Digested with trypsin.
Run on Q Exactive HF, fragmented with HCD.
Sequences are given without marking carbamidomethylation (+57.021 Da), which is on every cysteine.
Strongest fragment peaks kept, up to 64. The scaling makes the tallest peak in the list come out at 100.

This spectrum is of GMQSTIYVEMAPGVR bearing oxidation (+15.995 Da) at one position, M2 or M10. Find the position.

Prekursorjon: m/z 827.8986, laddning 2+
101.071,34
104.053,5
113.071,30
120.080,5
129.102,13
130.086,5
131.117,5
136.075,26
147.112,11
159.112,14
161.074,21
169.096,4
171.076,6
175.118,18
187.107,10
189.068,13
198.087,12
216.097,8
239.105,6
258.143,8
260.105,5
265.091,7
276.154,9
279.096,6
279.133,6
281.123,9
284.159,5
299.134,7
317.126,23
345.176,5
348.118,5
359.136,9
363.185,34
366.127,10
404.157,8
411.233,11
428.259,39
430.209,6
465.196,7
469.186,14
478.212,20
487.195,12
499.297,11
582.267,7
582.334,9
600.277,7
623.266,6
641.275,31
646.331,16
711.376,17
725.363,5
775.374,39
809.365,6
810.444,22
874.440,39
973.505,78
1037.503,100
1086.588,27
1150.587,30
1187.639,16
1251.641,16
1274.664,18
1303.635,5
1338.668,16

GMQSTIYVEM(+15.99)APGVR, modified at M10. Ion evidence (y7 at 775.374, y8 at 874.440 and y9 at 1037.503) fits M10, not M2.

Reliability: 0.99
Fragment assignments: y1 = 175.118, y4 = 428.259, y5 = 499.297, y6 = 646.331, y7 = 775.374, y8 = 874.440, y9 = 1037.503, y10 = 1150.587, y11 = 1251.641, y12 = 1338.668, b2 = 189.068, b3 = 317.126, b4 = 404.157, y4-NH3 = 411.233, y6-CH4SO = 582.334, y7-CH4SO = 711.376, y8-CH4SO = 810.444, y9-CH4SO = 973.505, y10-CH4SO = 1086.588, y11-CH4SO = 1187.639, y12-CH4SO = 1274.664, b5-H2O = 487.195, b6-H2O = 600.277, a2 = 161.074, int AP = 169.096, int QS-H2O = 198.087, int QS = 216.097, int MQ = 260.105, int EM(+15.99)A = 348.118, imm. Q = 101.071, imm. M = 104.053, imm. Y = 136.075